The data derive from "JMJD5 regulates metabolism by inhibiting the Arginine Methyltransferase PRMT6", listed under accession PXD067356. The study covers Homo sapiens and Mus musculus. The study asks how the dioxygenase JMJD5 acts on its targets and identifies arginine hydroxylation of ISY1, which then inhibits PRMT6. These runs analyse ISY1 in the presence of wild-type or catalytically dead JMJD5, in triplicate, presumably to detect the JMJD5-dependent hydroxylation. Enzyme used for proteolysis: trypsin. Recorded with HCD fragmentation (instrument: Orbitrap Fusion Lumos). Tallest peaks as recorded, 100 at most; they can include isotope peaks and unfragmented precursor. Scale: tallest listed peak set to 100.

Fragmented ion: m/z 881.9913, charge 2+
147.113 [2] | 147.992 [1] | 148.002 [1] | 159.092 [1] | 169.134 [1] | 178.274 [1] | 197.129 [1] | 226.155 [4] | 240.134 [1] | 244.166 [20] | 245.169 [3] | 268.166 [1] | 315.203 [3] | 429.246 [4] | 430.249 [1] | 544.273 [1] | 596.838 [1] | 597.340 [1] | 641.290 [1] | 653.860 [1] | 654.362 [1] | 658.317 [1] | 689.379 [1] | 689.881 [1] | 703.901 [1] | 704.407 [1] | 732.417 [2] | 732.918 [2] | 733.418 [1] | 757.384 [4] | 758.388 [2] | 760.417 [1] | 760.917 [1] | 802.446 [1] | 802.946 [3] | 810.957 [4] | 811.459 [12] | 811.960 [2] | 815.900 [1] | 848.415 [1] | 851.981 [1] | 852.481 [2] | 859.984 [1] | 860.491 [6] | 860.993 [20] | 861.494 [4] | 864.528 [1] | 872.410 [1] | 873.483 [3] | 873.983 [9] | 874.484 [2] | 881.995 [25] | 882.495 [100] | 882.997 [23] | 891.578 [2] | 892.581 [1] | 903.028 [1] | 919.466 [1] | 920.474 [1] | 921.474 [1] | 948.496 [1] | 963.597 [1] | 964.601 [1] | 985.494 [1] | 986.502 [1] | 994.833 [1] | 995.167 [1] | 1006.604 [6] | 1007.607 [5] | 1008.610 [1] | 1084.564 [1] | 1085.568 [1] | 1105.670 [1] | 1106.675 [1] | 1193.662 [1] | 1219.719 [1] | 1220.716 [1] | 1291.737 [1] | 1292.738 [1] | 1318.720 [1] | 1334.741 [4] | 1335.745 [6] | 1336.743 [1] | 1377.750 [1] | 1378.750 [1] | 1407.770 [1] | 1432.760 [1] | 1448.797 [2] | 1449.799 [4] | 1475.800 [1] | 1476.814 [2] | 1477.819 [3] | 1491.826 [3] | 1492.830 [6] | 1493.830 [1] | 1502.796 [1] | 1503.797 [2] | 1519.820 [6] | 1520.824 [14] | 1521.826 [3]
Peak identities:
mz,ion
147.11,y1 +K
244.17,y2 +P
315.20,y3 +A
429.25,y4 +N
544.27,y5 +D
658.32,y6 +N
757.38,y7 +V
872.41,y8 +D
985.49,y9 +L
1084.56,y10 +V
810.96,y15^2+
240.13,b2 +[+43.0058]-VP
891.58,b8
1006.60,b9 +D
1105.67,b10 +V
1219.72,b11 +N
1334.74,b12 +D
1448.80,b13 +N
1519.82,b14 +A
760.42,b14^2+
226.16,y2-18
641.29,y6-17
1335.75,y12-18
1407.77,y13-17
802.45,y15-17^2+
1502.80,b14-17
1491.83,a14
873.48,prec-17^2+
882.00,prec^2+
268.17,internal PVA
245.17,y2 iso1
430.25,y4 iso1
758.39,y7 iso1
760.92,b14^2+ iso1
892.58,b8 iso1
986.50,y9 iso1
1007.61,b9 iso1
1008.61,b9 iso2
1085.57,y10 iso1
1106.68,b10 iso1
1220.72,b11 iso1
1336.74,y12-18 iso1
1449.80,b13 iso1
1503.80,b14-17 iso1
Putative peptide: [+43.0058]-VPVAIRVLDVNDNAPK
Estimated probability: 0.90
Modified residues: carbamylation on the N-terminus
Mass error: -3.2 ppm
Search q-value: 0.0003